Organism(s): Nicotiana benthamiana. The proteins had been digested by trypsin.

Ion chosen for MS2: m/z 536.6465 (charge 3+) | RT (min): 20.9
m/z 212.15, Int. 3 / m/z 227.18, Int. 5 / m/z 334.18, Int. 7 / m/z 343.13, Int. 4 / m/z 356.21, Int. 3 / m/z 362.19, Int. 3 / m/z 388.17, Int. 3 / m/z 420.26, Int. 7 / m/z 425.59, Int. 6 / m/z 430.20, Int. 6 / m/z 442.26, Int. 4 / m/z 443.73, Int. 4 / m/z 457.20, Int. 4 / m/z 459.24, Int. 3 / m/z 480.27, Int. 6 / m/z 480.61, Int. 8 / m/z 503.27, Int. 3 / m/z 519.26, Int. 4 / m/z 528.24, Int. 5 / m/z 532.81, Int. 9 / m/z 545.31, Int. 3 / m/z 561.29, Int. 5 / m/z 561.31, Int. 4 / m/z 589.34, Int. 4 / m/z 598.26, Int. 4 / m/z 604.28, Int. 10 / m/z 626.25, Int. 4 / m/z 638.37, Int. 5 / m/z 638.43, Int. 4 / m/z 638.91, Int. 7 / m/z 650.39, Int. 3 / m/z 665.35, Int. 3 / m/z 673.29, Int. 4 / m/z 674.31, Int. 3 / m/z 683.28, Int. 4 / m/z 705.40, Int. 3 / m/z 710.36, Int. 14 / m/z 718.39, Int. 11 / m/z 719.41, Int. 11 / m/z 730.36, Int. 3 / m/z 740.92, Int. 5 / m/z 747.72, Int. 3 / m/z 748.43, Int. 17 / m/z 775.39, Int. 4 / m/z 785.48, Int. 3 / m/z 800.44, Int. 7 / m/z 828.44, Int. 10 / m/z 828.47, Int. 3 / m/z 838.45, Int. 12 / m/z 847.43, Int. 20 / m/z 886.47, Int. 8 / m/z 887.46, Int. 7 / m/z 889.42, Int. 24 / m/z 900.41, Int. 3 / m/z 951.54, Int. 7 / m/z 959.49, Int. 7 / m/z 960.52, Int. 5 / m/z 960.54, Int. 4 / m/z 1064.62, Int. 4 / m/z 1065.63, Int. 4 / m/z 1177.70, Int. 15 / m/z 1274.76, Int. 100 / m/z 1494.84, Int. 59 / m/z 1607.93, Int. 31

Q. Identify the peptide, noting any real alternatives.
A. IGYPILIKPTHGGGGK, very strong, 99%

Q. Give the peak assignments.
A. 710.36 y_8, 838.45 y_9 +K, 951.54 y_10 +I, 1064.62 y_11 +L, 532.81 y_11^2, 1177.70 y_12 +I, 1274.76 y_13 +P, 719.41 y_14^2 +Y, 1494.84 y_15 +G, 334.18 b_3 +IGY, 1607.93 p, 1065.63 y_11 iso1

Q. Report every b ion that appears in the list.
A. b3.

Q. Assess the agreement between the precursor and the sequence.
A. Theory gives m/z 536.6471; the error is then -1.1 ppm.

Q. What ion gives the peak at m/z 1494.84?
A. m/z 1494.84 is assigned as y_15, that is, the last 15 residues (GYPILIKPTHGGGGK), charge 1+.

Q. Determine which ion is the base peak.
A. m/z 1274.76: y_13, the last 13 residues (PILIKPTHGGGGK), charge 1+.